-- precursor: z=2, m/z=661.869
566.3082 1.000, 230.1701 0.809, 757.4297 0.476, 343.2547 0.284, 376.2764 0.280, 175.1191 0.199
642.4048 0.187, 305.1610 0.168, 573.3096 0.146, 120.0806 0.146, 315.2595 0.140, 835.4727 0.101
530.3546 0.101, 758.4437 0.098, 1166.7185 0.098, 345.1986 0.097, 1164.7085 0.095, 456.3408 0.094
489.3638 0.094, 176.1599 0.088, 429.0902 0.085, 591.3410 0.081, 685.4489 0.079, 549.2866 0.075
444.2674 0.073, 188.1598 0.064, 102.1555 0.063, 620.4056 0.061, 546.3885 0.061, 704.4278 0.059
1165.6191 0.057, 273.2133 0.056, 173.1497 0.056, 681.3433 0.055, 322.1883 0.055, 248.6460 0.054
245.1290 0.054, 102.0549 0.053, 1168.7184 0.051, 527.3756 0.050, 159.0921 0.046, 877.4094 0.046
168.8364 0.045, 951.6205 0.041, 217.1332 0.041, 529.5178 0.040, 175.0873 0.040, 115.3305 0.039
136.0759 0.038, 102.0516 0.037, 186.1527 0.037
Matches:
1. [+229.1629]-LLADDPFFR	near certain, 99%
Chemical formula: C60[13C]4H96N13[15N]O16
Calculated monoisotopic mass: 1321.7233 Da
Intensity explained: 60%
Cleavages seen: 7 of 8
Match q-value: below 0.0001
Order not shown by the fragments: P6-F7
What each peak is: 120.0806 immonium F, 175.1191 y1, 217.1332 PF-CO internal, 230.1701 tag ion, 245.1290 PF internal, 305.1610 y2-NH3, 315.2595 a1, 322.1883 y2, 343.2547 b1, 456.3408 b2, 527.3756 b3, 549.2866 y4-NH3, 566.3082 y4, 642.4048 b4, 681.3433 y5, 757.4297 b5

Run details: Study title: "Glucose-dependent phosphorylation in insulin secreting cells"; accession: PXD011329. The analysed material came from Rattus norvegicus. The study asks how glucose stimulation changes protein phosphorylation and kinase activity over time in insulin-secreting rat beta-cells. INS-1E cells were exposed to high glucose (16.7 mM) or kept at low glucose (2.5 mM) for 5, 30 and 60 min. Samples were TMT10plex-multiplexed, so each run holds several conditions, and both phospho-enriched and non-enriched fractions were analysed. Proteins were digested with trypsin. Data acquired on LTQ Orbitrap Elite.